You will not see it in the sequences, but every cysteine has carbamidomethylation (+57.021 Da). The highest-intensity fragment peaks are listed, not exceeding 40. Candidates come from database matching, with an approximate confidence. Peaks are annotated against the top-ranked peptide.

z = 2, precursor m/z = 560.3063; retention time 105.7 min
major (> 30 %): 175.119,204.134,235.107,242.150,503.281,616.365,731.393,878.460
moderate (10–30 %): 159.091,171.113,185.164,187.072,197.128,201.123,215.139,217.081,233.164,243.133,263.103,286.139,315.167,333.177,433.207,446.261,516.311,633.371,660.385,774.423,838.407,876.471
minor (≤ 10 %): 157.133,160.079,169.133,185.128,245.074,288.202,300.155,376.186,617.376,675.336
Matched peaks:
internal GI: 171.113
internal EG: 187.072
y2: 204.134
internal LE-CO: 215.139
internal FD-CO: 235.107
b3: 242.150
internal LE: 243.133
internal FD: 263.103
internal DIG: 286.139
internal GLE: 300.155
y3-H2O: 315.167
y3: 333.177
internal IFD: 376.186
internal GIFD: 433.207
y4: 446.261
y5: 503.281
y6: 616.365
y7: 731.393
y8: 878.460
ID: AGIFDIGLEGK
Match confidence: 99%
Could also be: none
Modifications: none | Precursor error: +0.8 ppm | Share of listed intensity explained: 66% | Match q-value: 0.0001 | Protein match: Sugar ABC transporter, permease protein (SPO0376, Q5LXG5) | Organism: Ruegeria pomeroyi | Observed mass: 1118.598 Da | Stretches of unproven order: A1-I3, G10-K11

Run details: Organisms in this study: Alteromonas macleodii and Ruegeria pomeroyi DSS-3. Conditions of this sample: strain: DSS-3; material: cells; medium: acetate. Digestion: trypsin. The mass spectrometer was Orbitrap Fusion.